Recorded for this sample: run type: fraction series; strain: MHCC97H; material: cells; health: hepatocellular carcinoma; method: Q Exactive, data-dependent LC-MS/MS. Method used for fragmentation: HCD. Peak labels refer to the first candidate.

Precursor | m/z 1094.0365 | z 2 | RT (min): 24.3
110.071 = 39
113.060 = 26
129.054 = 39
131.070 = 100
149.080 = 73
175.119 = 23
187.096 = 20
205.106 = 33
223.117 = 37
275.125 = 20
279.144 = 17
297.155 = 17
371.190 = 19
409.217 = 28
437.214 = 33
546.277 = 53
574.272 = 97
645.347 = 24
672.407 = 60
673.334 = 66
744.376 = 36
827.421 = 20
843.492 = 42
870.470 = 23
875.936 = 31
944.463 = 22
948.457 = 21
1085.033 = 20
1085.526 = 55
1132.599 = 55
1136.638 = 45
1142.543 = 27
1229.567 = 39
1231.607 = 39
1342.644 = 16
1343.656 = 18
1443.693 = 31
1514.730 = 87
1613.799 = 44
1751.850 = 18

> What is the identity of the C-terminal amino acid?
Residue: arginine (R).

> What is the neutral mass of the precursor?
2186.058 Da, i.e. (m/z − 1.00728) × 2.

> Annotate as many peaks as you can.
y1 175.12, y8 948.46, y9 1085.53, y10 1142.54, y11 1229.57, y12 1342.64, y13 1443.69, y14 1514.73, y15 1613.80, y16^2 875.94, y17^2 944.46, b4 437.21, b5 574.27, b6 673.33, b7 744.38, b8-18 827.42, a4 409.22, a5 546.28, a6 645.35, precursor-18^2 1085.03, int(HH) 275.13, Imm-H 110.07, y12 iso1 1343.66

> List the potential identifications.
VAEHHVATLSGHSQEVC(cam)GLR (0.99)

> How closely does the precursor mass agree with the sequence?
The computed m/z is 1094.0398; the error is therefore -3.0 ppm.

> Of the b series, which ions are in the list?
b4, b5, b6 and b7.